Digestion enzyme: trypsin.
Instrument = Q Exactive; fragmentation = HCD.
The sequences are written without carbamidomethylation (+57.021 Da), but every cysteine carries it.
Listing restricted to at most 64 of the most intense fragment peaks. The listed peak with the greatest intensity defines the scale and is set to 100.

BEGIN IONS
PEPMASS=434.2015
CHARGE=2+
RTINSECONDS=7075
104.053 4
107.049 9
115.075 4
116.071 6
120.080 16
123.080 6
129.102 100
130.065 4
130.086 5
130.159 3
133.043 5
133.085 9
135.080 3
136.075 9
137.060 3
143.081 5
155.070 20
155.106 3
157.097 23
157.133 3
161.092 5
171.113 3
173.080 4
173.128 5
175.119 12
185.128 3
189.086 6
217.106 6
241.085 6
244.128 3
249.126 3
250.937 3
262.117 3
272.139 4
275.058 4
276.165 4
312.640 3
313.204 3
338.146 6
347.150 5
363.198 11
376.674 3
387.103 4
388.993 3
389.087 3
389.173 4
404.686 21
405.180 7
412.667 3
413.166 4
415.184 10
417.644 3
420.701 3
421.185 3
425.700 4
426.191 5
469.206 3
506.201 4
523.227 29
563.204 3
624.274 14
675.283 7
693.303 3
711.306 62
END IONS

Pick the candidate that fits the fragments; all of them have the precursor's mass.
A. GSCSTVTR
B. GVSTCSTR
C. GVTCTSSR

GVSTCSTR, labeled B. Per candidate, the matched b and y ions number 2 for A, 10 for B and 3 for C.

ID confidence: very high, 99%
Interpreted peaks:
175.119 → y1+ +R
276.165 → y2+ +T
363.198 → y3+ +S
523.227 → y4+ +C
262.117 → y4++
624.274 → y5+ +T
312.640 → y5++
711.306 → y6+ +S
157.097 → b2+ +GV
244.128 → b3+ +S
506.201 → y4-NH3+
347.150 → y6-H2O++
129.102 → a2+
161.092 → int ST-CO
189.086 → int ST
133.043 → immonium C(cam)